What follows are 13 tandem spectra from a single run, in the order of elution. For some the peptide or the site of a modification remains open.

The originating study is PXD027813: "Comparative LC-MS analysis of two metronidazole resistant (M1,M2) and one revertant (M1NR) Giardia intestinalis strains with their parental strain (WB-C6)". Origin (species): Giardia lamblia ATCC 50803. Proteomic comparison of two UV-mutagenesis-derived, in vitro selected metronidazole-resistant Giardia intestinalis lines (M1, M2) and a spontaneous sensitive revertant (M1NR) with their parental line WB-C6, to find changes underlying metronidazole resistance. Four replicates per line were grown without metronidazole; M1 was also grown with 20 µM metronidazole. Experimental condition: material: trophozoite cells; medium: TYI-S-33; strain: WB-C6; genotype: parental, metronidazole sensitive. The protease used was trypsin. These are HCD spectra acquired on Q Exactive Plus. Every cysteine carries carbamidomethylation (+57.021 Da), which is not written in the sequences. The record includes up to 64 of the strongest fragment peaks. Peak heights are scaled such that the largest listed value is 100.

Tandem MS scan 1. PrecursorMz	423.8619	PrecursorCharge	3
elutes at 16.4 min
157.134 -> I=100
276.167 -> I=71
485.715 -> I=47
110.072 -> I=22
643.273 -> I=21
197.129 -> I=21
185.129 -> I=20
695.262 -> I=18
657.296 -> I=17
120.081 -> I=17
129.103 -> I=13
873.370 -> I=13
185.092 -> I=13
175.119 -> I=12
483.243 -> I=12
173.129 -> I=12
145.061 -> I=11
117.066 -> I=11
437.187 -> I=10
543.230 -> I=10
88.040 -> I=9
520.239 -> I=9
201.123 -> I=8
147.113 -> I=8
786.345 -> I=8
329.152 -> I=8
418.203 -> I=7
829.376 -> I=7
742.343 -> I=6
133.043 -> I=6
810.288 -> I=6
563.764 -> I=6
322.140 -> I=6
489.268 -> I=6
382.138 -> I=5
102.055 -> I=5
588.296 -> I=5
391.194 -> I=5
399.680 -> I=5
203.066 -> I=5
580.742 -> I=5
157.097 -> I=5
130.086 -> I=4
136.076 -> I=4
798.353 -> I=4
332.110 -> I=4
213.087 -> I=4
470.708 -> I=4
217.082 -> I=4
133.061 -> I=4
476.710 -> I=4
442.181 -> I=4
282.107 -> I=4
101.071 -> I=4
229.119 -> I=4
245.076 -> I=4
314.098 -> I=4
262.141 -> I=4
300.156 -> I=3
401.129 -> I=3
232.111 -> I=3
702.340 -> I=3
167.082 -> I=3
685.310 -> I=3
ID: AIDPSEHEDTR
Confidence in the match: 99%
Peak identities: 157.13 = a2, 276.17 = y2, 485.72 = y8(2+), 110.07 = H immonium, 185.13 = b2, 695.26 = internal-PSEHED, 657.30 = y5, 873.37 = y7, 185.09 = internal-PS, 175.12 = y1, 437.19 = y7(2+), 543.23 = y9(2+), 88.04 = D immonium, 520.24 = y4, 201.12 = internal-ID-CO, 786.35 = y6, 329.15 = y5(2+), 382.14 = internal-HED, 102.06 = E immonium, 391.19 = y3, 157.10 = internal-PS-CO, 213.09 = internal-DP, 217.08 = internal-SE, 476.71 = y8-H2O(2+), 229.12 = internal-ID, 245.08 = internal-ED, 300.16 = b3, 167.08 = internal-PS-H2O

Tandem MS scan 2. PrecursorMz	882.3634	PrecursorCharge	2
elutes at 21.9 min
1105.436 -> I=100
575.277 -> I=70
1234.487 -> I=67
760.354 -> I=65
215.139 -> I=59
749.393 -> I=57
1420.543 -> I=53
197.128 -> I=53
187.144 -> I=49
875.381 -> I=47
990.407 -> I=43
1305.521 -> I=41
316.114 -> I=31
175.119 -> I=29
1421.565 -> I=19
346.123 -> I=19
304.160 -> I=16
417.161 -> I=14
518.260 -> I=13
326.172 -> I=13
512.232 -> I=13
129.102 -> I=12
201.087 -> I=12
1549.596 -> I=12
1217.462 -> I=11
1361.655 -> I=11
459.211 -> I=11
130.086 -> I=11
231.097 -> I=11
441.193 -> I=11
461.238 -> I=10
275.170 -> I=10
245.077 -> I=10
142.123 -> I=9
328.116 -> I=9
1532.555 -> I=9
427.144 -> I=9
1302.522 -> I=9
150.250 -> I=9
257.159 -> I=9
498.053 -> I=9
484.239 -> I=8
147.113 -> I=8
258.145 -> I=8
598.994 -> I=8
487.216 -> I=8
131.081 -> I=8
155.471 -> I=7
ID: LTEDAEDDDGQGGGEQK
Confidence in the match: 99%
Peak identities: 1105.44 = y11, 575.28 = y6, 1234.49 = y12, 760.35 = y8, 215.14 = b2, 1420.54 = y14, 197.13 = b2-H2O, 187.14 = a2, 875.38 = y9, 990.41 = y10, 1305.52 = y13, 316.11 = internal-EDA, 346.12 = internal-TED, 417.16 = internal-TEDA, 518.26 = y5, 326.17 = b3-H2O, 512.23 = b5-H2O, 129.10 = y1-H2O, 201.09 = internal-AE, 1549.60 = y15, 1217.46 = y12-NH3, 459.21 = b4, 130.09 = y1-NH3, 231.10 = internal-TE, 441.19 = b4-H2O, 461.24 = y4, 275.17 = y2, 245.08 = internal-ED, 328.12 = internal-TED-H2O, 1532.56 = y15-NH3, 257.16 = y2-H2O, 147.11 = y1, 258.15 = y2-NH3

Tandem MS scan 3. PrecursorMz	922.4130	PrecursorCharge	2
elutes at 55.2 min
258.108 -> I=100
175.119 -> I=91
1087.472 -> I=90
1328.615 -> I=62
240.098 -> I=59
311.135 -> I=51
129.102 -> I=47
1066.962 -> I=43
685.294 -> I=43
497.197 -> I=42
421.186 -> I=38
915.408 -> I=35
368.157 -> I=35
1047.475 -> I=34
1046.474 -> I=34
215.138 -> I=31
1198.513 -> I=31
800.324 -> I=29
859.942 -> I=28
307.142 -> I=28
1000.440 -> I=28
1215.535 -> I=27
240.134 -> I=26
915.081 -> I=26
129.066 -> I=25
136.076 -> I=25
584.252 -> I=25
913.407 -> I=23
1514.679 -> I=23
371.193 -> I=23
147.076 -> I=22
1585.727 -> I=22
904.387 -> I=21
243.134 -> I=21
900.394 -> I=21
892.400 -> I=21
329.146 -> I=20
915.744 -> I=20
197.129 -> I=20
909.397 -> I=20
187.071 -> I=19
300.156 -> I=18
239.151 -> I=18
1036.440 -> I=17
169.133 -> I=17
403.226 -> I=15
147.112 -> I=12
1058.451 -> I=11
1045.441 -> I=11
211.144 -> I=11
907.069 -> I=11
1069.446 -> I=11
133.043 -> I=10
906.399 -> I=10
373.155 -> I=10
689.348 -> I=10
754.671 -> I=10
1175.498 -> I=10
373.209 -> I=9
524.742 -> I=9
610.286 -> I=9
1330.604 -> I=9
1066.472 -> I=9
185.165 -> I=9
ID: EQAGELQSSLDTYNCK as its M+1 isotope
Confidence in the match: 99%
Peak identities: 258.11 = b2, 1087.47 = y9, 1328.62 = y11, 240.10 = b2-H2O, 311.14 = b3-H2O, 129.10 = y1-H2O, 685.29 = y5, 497.20 = b5-H2O, 421.19 = y3, 368.16 = b4-H2O, 215.14 = internal-EL-CO, 1198.51 = y10-NH3, 800.32 = y6, 307.14 = y2, 1000.44 = y8, 1215.54 = y10, 129.07 = internal-AG, 136.08 = Y immonium, 584.25 = y4, 913.41 = y7, 1514.68 = y13, 371.19 = internal-ELQ, 1585.73 = y14, 243.13 = internal-EL, 329.15 = b3, 187.07 = internal-GE, 300.16 = internal-GEL, 147.11 = y1, 133.04 = C(cam) immonium, 610.29 = b6-H2O

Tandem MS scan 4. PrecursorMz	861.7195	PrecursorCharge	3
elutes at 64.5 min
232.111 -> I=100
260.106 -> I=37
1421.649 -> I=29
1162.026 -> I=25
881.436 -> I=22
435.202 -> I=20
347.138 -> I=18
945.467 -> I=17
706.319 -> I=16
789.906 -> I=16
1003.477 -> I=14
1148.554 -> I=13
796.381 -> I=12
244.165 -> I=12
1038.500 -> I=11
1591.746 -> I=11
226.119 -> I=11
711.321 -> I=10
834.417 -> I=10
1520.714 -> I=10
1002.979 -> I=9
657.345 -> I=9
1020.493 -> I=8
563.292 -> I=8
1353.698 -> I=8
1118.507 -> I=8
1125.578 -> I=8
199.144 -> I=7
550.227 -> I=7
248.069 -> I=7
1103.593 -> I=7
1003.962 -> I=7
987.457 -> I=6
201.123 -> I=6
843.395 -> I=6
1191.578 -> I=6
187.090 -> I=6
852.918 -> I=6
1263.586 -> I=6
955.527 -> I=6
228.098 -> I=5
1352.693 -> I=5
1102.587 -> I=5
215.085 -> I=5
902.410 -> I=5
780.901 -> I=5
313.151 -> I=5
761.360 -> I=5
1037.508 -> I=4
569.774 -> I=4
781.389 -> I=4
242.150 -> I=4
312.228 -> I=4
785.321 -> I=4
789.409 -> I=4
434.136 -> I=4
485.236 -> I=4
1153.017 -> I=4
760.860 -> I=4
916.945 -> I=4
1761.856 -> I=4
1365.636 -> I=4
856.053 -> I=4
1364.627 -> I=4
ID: CVSCADGAGLAVGTDGAWKGVDGCAK as its M+1 isotope
Confidence in the match: 99%
Peak identities: 232.11 = a2, 260.11 = b2, 1421.65 = y14, 1162.03 = y24(2+), 881.44 = y18(2+), 435.20 = y4, 347.14 = b3, 945.47 = y20(2+), 706.32 = y7, 1003.48 = y9-NH3, 1148.55 = y11, 796.38 = y16(2+), 1038.50 = y22(2+), 1591.75 = y16, 711.32 = y14(2+), 834.42 = y8, 1520.71 = y15, 1002.98 = y21(2+), 1020.49 = y9, 1118.51 = y23(2+), 550.23 = y5, 248.07 = internal-SC, 201.12 = y2-NH3, 852.92 = y17(2+), 1263.59 = y12, 761.36 = y15(2+)+i, 242.15 = internal-AGL, 434.14 = internal-SCAD, 1153.02 = y24-H2O(2+), 760.86 = y15(2+), 916.95 = y19(2+), 1761.86 = y18, 1365.64 = y13+i, 1364.63 = y13

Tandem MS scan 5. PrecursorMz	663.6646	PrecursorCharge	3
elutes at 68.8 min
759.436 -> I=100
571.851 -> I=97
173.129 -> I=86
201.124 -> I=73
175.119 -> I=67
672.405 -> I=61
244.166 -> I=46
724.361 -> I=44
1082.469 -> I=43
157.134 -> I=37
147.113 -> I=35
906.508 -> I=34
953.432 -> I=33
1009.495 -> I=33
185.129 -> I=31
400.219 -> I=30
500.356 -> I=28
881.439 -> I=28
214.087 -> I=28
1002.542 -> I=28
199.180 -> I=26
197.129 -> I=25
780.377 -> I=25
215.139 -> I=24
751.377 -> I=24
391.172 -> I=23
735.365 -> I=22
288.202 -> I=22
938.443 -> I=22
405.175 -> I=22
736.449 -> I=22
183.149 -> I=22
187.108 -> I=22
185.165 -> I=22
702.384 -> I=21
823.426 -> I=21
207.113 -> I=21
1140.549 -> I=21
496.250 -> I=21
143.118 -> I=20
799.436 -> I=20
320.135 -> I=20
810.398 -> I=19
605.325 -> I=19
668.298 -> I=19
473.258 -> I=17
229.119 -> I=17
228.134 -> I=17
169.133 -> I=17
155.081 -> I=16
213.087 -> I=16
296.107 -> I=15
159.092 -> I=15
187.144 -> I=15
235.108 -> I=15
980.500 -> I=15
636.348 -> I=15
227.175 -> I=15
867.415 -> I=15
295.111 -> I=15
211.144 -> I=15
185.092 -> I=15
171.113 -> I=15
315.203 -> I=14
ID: VAHSQLDSDEFSGDLVIR as its M+1 isotope
Confidence in the match: 99%
Peak identities: 759.44 = y7, 175.12 = y1, 672.41 = y6, 724.36 = y13-H2O(2+), 1082.47 = b10, 906.51 = y8, 953.43 = b9, 500.36 = y4, 751.38 = b7, 288.20 = y2, 143.12 = a2, 636.35 = b6, 171.11 = b2

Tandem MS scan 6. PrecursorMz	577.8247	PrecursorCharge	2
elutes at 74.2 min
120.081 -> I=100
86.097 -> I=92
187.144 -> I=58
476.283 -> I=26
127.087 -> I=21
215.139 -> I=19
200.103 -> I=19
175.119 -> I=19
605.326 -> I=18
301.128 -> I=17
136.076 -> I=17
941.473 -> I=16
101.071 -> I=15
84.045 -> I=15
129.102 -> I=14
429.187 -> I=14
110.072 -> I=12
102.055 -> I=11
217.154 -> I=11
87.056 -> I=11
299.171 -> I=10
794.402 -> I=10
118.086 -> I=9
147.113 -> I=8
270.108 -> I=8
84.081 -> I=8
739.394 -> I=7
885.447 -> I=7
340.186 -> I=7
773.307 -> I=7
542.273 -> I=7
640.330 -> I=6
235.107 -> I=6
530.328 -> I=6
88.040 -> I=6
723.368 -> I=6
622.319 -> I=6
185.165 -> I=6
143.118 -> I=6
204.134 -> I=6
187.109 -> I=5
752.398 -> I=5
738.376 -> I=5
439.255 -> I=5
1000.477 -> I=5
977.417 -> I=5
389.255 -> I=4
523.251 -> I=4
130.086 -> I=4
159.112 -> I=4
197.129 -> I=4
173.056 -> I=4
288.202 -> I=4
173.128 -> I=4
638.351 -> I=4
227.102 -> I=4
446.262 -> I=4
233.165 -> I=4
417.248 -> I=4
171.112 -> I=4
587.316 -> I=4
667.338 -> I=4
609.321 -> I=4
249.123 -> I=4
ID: VSNPELVAQVV
Confidence in the match: 75%
Peak identities: 86.10 = L/I immonium, 101.07 = Q immonium, 84.05 = E-H2O immonium, 102.06 = E immonium, 217.15 = y2, 87.06 = N immonium, 118.09 = y1, 739.39 = b7, 640.33 = b6, 622.32 = b6-H2O, 187.11 = b2, 159.11 = a2

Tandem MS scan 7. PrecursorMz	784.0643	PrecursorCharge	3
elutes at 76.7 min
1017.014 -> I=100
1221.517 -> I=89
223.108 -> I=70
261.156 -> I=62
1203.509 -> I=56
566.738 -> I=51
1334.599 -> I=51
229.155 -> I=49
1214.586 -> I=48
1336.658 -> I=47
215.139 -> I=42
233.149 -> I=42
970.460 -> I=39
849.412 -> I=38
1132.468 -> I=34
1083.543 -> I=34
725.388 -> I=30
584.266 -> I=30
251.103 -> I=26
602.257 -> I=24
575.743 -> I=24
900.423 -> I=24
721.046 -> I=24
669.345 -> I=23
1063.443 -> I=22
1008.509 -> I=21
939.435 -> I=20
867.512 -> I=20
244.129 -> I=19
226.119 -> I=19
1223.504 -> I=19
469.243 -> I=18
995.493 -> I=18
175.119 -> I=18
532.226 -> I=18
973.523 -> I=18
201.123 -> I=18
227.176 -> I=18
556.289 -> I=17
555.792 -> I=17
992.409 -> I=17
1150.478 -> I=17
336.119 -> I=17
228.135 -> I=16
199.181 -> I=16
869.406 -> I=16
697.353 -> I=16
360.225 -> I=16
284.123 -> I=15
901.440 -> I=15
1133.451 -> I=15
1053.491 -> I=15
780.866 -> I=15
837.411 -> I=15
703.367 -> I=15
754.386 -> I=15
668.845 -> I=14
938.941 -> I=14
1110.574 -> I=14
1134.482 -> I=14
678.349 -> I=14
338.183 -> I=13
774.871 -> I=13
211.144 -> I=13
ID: GMKPGSQVDLPEHEIEELVNK as its M+1 isotope
Confidence in the match: 90%
Peak identities: 1017.01 = y18(2+), 261.16 = y2, 1336.66 = y11, 725.39 = y12(2+), 584.27 = internal-PGSQVD, 900.42 = b9, 721.05 = y19(3+), 669.35 = y11(2+)+i, 1008.51 = y18-NH3(2+), 939.44 = b17(2+)+i, 244.13 = y2-NH3, 469.24 = internal-PGSQV, 995.49 = b18(2+), 973.52 = y8, 556.29 = b11(2+)+i, 555.79 = b11(2+), 360.23 = y3, 668.85 = y11(2+), 938.94 = b17(2+), 1110.57 = b11, 678.35 = y18(3+)

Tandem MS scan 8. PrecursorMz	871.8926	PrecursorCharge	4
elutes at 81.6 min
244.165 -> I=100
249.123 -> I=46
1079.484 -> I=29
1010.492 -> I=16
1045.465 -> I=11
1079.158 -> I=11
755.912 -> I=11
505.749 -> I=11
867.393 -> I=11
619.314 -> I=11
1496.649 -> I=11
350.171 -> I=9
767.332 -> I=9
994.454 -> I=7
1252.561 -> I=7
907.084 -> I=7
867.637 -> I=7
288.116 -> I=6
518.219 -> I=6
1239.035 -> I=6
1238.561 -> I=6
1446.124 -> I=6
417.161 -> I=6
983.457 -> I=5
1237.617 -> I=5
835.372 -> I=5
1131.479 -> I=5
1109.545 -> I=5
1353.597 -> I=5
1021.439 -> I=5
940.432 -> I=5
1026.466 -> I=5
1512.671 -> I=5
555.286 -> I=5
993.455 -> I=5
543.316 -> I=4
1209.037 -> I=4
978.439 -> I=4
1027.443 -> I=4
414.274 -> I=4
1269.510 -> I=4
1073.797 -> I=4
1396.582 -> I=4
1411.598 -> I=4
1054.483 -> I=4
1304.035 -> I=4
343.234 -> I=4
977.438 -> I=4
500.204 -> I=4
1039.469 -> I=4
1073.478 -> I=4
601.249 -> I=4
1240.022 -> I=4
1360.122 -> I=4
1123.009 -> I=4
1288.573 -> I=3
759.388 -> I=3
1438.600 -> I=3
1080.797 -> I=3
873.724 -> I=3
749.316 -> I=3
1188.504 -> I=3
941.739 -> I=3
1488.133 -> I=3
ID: TFTGEETTLSGDHGFMFICDGAVHNTDEAVPK as its M+1 isotope
Confidence in the match: 99%
Peak identities: 244.17 = y2, 249.12 = b2, 1079.48 = y30(3+)+i, 1010.49 = y9, 1045.47 = y29(3+), 1079.16 = y30(3+), 505.75 = y9(2+), 867.39 = prec-NH3(4+), 619.31 = y12(2+), 350.17 = b3, 994.45 = y9-NH3+i, 1252.56 = y23(2+), 867.64 = prec-NH3(4+)+i, 518.22 = b5-H2O, 417.16 = internal-TGEE, 983.46 = y27(3+), 1237.62 = y12, 835.37 = y23(3+), 940.43 = y26(3+), 1026.47 = y28(3+), 1512.67 = y14, 555.29 = y10(2+), 993.46 = y9-NH3, 543.32 = y5, 1209.04 = y22(2+), 414.27 = y4, 1054.48 = y19(2+), 343.23 = y3, 977.44 = b18-H2O(2+), 1123.01 = y20(2+), 759.39 = y7, 1080.80 = b30(3+)

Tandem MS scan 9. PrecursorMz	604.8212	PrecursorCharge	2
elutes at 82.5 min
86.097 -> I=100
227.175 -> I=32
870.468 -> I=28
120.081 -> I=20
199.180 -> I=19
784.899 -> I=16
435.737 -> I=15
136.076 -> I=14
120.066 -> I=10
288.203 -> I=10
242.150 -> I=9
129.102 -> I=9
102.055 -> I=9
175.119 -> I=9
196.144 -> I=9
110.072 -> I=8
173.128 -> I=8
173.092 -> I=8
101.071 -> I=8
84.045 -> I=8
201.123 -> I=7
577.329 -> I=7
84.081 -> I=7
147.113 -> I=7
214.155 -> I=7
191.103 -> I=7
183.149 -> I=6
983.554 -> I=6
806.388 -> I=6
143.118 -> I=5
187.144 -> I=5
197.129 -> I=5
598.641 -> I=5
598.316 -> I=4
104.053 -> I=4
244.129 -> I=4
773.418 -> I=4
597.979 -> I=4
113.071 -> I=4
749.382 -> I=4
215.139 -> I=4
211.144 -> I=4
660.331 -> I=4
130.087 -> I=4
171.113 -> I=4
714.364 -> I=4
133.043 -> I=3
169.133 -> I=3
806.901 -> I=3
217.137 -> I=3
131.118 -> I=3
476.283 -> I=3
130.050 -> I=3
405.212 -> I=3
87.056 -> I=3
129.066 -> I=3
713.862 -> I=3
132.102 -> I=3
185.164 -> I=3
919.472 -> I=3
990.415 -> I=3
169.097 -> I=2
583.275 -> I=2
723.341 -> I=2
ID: IQYLCAGLVAT
Confidence in the match: 80%
Peak identities: 86.10 = L/I immonium, 136.08 = Y immonium, 120.07 = y1, 242.15 = b2, 102.06 = y1-H2O, 173.09 = y2-H2O, 101.07 = Q immonium, 84.05 = Q-NH3 immonium, 214.16 = a2, 191.10 = y2, 806.39 = b7, 133.04 = C(cam) immonium, 405.21 = b3, 919.47 = b8

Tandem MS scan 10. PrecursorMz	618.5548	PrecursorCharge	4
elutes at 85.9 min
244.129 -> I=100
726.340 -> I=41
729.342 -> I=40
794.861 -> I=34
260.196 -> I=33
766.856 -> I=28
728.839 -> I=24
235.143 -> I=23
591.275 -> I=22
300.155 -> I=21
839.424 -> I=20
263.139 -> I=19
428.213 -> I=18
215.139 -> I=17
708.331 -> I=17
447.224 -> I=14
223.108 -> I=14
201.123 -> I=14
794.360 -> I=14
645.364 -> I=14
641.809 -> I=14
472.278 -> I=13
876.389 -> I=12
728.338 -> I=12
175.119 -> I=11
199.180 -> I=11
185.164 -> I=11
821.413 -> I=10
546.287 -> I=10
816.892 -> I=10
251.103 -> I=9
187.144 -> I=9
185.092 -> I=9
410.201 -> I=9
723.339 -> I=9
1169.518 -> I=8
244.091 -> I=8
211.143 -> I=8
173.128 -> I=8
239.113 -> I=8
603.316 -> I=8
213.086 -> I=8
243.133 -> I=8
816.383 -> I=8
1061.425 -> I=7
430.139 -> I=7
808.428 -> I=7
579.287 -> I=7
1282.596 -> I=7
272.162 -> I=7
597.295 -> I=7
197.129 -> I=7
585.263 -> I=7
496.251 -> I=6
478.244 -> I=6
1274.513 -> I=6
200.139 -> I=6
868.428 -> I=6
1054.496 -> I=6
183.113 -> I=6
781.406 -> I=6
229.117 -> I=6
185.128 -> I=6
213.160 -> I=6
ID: THASVTEIVSYLDADHQMPDIK as its M+1 isotope
Confidence in the match: 99%
Peak identities: 726.34 = b7, 260.20 = y2, 766.86 = y13(2+), 300.16 = internal-LDA, 839.42 = b8, 428.21 = y11(3+), 708.33 = b7-H2O, 641.81 = y11(2+), 472.28 = y4, 821.41 = b8-H2O, 723.34 = y12(2+), 1169.52 = y10, 239.11 = b2, 603.32 = y5, 816.38 = y14(2+), 579.29 = b6-H2O, 1282.60 = y11, 597.30 = b6, 585.26 = y10(2+), 496.25 = b5, 478.24 = b5-H2O, 868.43 = y7, 1054.50 = y9

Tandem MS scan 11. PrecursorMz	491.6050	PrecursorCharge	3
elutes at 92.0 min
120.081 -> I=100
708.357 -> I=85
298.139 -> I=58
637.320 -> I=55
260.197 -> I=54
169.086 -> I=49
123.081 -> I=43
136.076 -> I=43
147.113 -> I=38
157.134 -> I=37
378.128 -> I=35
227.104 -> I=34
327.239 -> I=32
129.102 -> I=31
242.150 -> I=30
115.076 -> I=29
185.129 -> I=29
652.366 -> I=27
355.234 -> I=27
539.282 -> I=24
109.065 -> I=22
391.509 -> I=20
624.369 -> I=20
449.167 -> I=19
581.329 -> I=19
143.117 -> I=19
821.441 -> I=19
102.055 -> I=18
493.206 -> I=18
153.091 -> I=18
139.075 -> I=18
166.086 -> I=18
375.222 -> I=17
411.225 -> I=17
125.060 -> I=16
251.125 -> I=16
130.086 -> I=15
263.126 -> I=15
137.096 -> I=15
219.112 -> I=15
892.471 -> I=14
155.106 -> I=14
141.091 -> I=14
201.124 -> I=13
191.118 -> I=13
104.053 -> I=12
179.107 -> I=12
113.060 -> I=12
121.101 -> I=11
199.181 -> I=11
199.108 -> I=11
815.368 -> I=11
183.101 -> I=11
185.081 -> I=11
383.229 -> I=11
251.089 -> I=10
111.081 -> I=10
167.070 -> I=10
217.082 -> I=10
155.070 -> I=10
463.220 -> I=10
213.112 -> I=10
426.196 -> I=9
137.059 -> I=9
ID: IAGIPEALAFDDIK
Confidence in the match: 99%
Peak identities: 120.08 = F immonium, 708.36 = y6, 298.14 = internal-PEA, 637.32 = y5, 260.20 = y2, 147.11 = y1, 157.13 = a2, 378.13 = internal-FDD, 327.24 = a4, 129.10 = y1-H2O, 242.15 = b3, 185.13 = b2, 652.37 = b7, 355.23 = b4, 624.37 = a7, 449.17 = internal-AFDD, 581.33 = b6, 821.44 = y7, 102.06 = E immonium, 375.22 = y3, 411.23 = y7(2+), 130.09 = y1-NH3, 892.47 = y8

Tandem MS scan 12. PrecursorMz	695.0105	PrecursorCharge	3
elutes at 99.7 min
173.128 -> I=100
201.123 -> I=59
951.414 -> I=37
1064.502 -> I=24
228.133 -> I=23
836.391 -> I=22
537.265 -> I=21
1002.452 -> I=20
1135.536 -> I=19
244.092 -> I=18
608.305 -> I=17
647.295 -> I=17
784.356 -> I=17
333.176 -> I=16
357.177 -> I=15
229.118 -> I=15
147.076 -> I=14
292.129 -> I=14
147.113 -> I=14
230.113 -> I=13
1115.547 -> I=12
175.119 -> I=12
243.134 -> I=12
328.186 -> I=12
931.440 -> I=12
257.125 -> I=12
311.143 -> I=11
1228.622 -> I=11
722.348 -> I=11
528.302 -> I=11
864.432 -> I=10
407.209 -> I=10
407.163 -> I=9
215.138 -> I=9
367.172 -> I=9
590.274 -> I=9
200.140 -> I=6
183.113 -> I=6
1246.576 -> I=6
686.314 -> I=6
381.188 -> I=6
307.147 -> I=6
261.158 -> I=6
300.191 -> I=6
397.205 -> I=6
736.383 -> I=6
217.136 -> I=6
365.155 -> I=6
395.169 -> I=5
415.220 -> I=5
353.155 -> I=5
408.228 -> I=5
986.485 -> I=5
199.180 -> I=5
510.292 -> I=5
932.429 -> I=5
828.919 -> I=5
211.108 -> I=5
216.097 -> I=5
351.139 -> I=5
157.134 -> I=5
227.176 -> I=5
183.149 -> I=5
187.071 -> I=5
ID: SIVDLYQQALDNNAGFADK as its M+1 isotope
Confidence in the match: 99%
Peak identities: 173.13 = a2, 201.12 = b2, 951.41 = y9, 1064.50 = y10, 836.39 = y8, 537.27 = y5, 1135.54 = y11, 608.31 = y6, 333.18 = y3, 229.12 = internal-DL, 292.13 = internal-YQ, 147.11 = y1, 328.19 = internal-IVD, 257.13 = internal-QQ, 1228.62 = b11-H2O, 722.35 = y7, 528.30 = b5, 183.11 = b2-H2O, 1246.58 = y12-NH3, 300.19 = b3, 397.21 = b4-H2O, 415.22 = b4, 510.29 = b5-H2O, 187.07 = internal-AD

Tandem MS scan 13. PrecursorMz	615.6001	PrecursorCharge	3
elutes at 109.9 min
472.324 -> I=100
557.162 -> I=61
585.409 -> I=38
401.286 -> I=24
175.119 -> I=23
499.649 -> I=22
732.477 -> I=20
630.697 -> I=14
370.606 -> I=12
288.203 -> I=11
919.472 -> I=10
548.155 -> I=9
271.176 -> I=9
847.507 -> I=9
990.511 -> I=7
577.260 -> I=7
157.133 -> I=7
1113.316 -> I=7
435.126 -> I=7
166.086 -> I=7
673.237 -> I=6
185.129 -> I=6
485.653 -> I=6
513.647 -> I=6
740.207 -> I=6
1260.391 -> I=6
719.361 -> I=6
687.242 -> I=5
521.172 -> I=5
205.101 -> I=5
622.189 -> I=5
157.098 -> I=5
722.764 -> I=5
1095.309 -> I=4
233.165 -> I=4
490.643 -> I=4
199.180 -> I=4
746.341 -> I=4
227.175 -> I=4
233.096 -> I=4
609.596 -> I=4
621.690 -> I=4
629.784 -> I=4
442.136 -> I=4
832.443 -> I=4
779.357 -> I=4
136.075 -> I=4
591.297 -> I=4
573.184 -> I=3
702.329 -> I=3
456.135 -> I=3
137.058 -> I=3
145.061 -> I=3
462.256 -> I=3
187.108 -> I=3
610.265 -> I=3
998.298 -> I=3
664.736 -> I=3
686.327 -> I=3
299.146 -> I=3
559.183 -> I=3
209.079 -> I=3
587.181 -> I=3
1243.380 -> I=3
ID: DGDGEIDEEDFIAILR with a calcium ion in place of two protons (+37.947 Da) (unlocalised)
Confidence in the match: 90%
Peak identities: 472.32 = y4, 585.41 = y5, 401.29 = y3, 175.12 = y1, 732.48 = y6, 288.20 = y2, 271.18 = y2-NH3, 847.51 = y7, 577.26 = y15(3+), 157.13 = internal-IA-CO, 1113.32 = b10, 185.13 = internal-IA, 740.21 = b7, 1260.39 = b11, 1095.31 = b10-H2O, 199.18 = internal-IL-CO, 227.18 = internal-IL, 609.60 = prec-H2O(3+), 629.78 = y10(2+), 779.36 = y13(2+), 456.14 = b5-H2O, 145.06 = a2, 998.30 = b9, 686.33 = y11(2+)